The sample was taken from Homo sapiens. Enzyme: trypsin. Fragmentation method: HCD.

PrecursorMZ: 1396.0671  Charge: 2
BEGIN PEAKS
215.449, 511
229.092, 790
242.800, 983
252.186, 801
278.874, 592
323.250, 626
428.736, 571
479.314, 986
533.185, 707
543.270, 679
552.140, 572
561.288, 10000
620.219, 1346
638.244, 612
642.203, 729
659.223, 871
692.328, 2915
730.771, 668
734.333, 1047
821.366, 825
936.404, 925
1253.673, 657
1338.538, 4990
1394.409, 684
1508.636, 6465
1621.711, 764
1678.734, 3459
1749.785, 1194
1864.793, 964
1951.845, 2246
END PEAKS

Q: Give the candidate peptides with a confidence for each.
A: [Acetyl]-MMNNSGYSDAGLGLGDETDEMPSTEK (almost certain, 99%)

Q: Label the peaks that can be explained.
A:
y5 561.288
y6 692.328
y7 821.366
y8 936.404
y12 1338.538
y14 1508.636
y15 1621.711
y16 1678.734
y17 1749.785
y18 1864.793
y19 1951.845
b4 533.185
b5 620.219
y5-H2O 543.270
b6-H2O 659.223
int NN 229.092

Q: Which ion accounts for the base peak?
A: Peak m/z 561.288 -> y5: the last 5 residues (PSTEK), charge 1+.

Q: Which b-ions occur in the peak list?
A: b4 and b5.

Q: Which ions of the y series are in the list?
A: y5, y6, y7, y8, y12, y14, y15, y16, y17, y18 and y19.

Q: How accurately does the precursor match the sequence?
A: The m/z calculates to 1396.0726, so the error is -3.9 ppm.